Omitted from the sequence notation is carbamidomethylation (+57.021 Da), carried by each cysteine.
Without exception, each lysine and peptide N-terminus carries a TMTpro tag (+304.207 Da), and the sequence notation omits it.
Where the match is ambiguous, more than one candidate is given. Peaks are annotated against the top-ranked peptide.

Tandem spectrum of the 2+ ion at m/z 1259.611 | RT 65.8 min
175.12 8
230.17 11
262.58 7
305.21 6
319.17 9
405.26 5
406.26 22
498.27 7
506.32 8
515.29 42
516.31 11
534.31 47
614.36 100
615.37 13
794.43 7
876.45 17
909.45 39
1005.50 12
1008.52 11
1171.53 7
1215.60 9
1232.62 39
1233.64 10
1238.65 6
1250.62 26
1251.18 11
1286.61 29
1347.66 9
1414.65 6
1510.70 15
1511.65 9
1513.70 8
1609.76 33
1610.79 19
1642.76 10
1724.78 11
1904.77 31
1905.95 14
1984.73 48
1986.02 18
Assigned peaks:
- y6, 614.36
- b2, 534.31
- y5, 515.29
- b5, 909.45
- y11, 1232.62
- y14, 1609.76
- b8, 1286.61
- precursor-18(2+), 1250.62
- b1, 406.26
- y8, 876.45
- y13, 1510.70
- y9, 1005.50
- b6, 1008.52
- b2-18, 516.31
- y15, 1724.78
- b11, 1642.76
- y3, 319.17
- y12, 1347.66
- y11-17, 1215.60
- y1, 175.12
- a2, 506.32
- b4, 794.43
- y5-17, 498.27
- b9, 1414.65
Match: TQPYDVYDQVEFDVPVGSR - 99%
Mods: only the fixed ones | Formula: C107[13C]7H169N25[15N]2O37 | Calculated monoisotopic mass: 2517.2348 Da | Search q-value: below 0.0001 | Source protein: NADH dehydrogenase [ubiquinone] iron-sulfur protein 2, mitochondrial (NDUFS2, O75306) | Location: 305-323 | Neutral mass: 2517.207 Da | Residues the ladder does not order: P3-Y4, F12-D13, P15-V16, G17-S18

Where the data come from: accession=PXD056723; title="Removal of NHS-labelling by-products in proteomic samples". The study's record names Homo sapiens and Bos taurus. Cleavage enzyme: trypsin. The measurements used Orbitrap Ascend as the mass spectrometer and HCD for fragmentation.